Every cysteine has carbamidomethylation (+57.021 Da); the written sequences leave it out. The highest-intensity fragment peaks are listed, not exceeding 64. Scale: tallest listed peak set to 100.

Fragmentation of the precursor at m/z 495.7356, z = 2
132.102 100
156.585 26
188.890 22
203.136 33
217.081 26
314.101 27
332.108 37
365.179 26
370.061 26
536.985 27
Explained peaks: y1 = 132.102, y2 = 203.136, b2 = 217.081, b3-H2O = 314.101, b3 = 332.108
Possible peptides:
1. DTDIVDEAI (0.99)
Modified residues: none; Calculated mass: 989.4553 Da; Mass error: +1.3 ppm; Share of listed intensity explained: 64%; Backbone bonds with an ion: 4 of 8; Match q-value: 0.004; Protein: Actin-related protein 2/3 complex subunit 3 (ARPC3, O15145); Residues: 38-46; Organism: Homo sapiens; Neutral mass: 989.457 Da

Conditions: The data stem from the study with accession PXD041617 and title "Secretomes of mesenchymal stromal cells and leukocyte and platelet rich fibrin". Organism: Homo sapiens. Experimental condition: material: L-PRF conditioned medium; extract: conditioned medium, 3 kDa ultrafiltration. The digest was prepared with trypsin. Mass spectrometer LTQ Orbitrap Elite, fragmentation HCD.